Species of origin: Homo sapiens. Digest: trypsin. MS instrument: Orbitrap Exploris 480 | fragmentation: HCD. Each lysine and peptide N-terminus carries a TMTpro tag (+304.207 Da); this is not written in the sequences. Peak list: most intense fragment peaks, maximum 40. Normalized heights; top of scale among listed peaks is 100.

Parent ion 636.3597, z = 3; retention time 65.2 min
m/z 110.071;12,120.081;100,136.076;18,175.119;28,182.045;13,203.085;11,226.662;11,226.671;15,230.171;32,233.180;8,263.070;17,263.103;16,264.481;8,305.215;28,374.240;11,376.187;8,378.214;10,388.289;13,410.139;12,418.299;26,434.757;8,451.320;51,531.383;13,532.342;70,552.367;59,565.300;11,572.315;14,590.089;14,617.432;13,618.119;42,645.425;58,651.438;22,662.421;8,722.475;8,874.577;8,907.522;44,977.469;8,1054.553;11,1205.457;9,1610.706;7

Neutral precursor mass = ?
1906.057 Da, which is the difference m/z − 1.00728 multiplied by 3.

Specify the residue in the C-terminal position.
Lysine, symbol K.

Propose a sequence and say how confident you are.
LNIFDM(+15.99)MAVTK
Conf.: 0.90
Runners-up: LNIFDMM(+15.99)AVTK 0.10
The peaks do not settle the modification site.

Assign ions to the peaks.
y1+ +K at 451.320; y2+ +T at 552.367; y3+ +V at 651.438; y4+ +A at 722.475; b1+ +L at 418.299; b2+ +N at 532.342; b3+ +I at 645.425; b5+ +FD at 907.522; b6+ +M(+15.99) at 1054.553; a3+ at 617.432; internal MA at 203.085; internal DM(+15.99) at 263.070; internal FD at 263.103; internal IFD at 376.187; internal FDM(+15.99) at 410.139; F immonium at 120.081; tag ion at 305.215